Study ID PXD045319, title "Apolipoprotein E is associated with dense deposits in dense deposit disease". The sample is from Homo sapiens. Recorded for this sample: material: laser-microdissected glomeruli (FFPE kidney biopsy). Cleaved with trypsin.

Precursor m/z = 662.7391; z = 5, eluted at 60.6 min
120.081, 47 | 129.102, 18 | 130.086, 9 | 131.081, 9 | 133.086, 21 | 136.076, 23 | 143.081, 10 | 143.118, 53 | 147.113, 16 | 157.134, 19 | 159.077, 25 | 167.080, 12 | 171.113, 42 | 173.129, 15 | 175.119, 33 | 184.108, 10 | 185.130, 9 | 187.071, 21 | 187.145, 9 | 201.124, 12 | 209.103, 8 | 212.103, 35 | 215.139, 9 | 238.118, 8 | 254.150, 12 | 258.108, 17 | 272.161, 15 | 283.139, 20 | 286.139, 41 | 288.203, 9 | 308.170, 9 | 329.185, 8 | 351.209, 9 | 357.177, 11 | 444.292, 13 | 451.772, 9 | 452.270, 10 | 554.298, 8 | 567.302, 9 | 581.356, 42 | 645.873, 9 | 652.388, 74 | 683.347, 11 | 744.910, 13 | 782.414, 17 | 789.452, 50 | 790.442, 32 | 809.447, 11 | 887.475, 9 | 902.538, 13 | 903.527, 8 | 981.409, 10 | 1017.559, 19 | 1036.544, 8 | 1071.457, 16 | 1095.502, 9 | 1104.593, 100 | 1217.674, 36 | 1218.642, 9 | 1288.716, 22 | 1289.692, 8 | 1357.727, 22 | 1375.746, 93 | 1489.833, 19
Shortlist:
- VADALTNAVAHVDDM(ox)PNALSALSDLHAHK(fo)LR: 60%
- VADALTNAVAHVDDMP(ox)NALSALSDLHAHK(fo)LR: 25%
These differ only in where the modification sits.
Source protein: Hemoglobin subunit alpha (HBA1, P69905) | Organism: Homo sapiens | Precursor neutral mass: 3308.659 Da
Explained peaks for the leading candidate:
120.081, 47 none | 129.102, 18 none | 130.086, 9 none | 131.081, 9 SA-CO internal | 133.086, 21 none | 136.076, 23 none | 143.081, 10 none | 143.118, 53 a2 | 147.113, 16 none | 157.134, 19 AL-CO internal | 159.077, 25 SA internal | 167.080, 12 none | 171.113, 42 b2 | 173.129, 15 LS-CO internal | 175.119, 33 y1 | 184.108, 10 PN-CO internal | 185.130, 9 AL internal | 187.071, 21 AD internal | 187.145, 9 LT-CO internal | 201.124, 12 LS internal | 209.103, 8 AH internal | 212.103, 35 PN internal | 215.139, 9 LT internal | 238.118, 8 none | 254.150, 12 ALS-H2O internal | 258.108, 17 ADA internal | 272.161, 15 ALS internal | 283.139, 20 PNA internal | 286.139, 41 b3 | 288.203, 9 y2 | 308.170, 9 VAH internal | 329.185, 8 a4 | 351.209, 9 none | 357.177, 11 b4 | 444.292, 13 y3 | 451.772, 9 y7 2+ | 452.270, 10 y7 2+ M+1 | 554.298, 8 none | 567.302, 9 none | 581.356, 42 y4 | 645.873, 9 none | 652.388, 74 y5 | 683.347, 11 none | 744.910, 13 y13 2+ | 782.414, 17 none | 789.452, 50 y6 | 790.442, 32 none | 809.447, 11 none | 887.475, 9 none | 902.538, 13 y7 | 903.527, 8 none | 981.409, 10 none | 1017.559, 19 y8 | 1036.544, 8 none | 1071.457, 16 none | 1095.502, 9 none | 1104.593, 100 y9 | 1217.674, 36 y10 | 1218.642, 9 none | 1288.716, 22 y11 | 1289.692, 8 none | 1357.727, 22 y12-H2O | 1375.746, 93 y12 | 1489.833, 19 none